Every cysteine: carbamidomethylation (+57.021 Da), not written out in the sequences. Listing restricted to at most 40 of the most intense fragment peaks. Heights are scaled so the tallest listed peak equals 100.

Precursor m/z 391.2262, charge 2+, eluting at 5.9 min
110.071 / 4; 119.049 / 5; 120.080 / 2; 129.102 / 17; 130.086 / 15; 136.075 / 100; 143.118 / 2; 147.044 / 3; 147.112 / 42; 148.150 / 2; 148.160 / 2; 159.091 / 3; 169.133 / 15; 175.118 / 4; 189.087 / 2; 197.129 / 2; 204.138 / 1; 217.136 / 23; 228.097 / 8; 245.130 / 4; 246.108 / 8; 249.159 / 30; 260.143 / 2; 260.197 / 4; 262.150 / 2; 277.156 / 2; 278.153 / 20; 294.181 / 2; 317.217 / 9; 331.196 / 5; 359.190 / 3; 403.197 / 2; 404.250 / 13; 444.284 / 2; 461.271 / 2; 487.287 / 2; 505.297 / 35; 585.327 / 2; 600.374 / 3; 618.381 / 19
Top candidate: YLTSGLK
Match confidence: 0.99
Mods: none; Precursor mass error: -0.4 ppm; Backbone bonds with an ion: 6 of 6; Observed mass: 780.438 Da
Identified fragments:
m/z 147.112: y1
m/z 260.197: y2
m/z 317.217: y3
m/z 404.250: y4
m/z 505.297: y5
m/z 618.381: y6
m/z 277.156: b2
m/z 129.102: y1-H2O
m/z 130.086: y1-NH3
m/z 487.287: y5-H2O
m/z 600.374: y6-H2O
m/z 249.159: a2
m/z 189.087: int TS
m/z 228.097: int TSG-H2O
m/z 246.108: int TSG
m/z 359.190: int LTSG
m/z 136.075: imm Y

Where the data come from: The protein sample was treated with trypsin for digestion. Data acquired on Orbitrap Fusion Lumos.